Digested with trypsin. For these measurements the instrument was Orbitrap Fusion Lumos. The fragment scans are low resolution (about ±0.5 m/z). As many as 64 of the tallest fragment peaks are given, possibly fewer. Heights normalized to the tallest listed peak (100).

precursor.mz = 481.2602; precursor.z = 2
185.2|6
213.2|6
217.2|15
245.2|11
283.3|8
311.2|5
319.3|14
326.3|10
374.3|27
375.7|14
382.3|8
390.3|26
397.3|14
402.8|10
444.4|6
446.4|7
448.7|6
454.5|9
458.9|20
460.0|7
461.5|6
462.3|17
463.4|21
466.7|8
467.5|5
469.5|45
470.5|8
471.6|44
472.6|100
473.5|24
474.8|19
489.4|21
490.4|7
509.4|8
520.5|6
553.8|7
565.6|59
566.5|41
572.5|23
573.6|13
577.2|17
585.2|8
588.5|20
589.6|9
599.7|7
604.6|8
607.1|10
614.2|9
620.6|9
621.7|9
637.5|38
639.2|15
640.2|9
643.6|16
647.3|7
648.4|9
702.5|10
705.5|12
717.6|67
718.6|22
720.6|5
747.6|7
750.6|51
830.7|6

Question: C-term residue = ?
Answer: Arginine, written R.

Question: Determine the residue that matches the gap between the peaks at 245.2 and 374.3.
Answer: The step is 129.1; glutamate (E) has residue mass 129.0 and matches it.

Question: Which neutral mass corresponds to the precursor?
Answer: Neutral mass: 960.506 Da; formula: (m/z − 1.00728) × 2.

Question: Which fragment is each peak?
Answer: 217.2 = a2, 245.2 = b2, 319.3 = y3, 374.3 = b3, 390.3 = y4, 472.6 = prec-H2O^2, 489.4 = y5, 490.4 = y5 isotope, 572.5 = b5, 588.5 = y6, 589.6 = y6 isotope, 643.6 = b6, 702.5 = a7, 717.6 = y7, 718.6 = y7 isotope, 830.7 = y8

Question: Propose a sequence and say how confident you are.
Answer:
1. MIEVVASGR: 0.99

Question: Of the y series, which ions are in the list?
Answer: y3, y4, y5, y6, y7 and y8.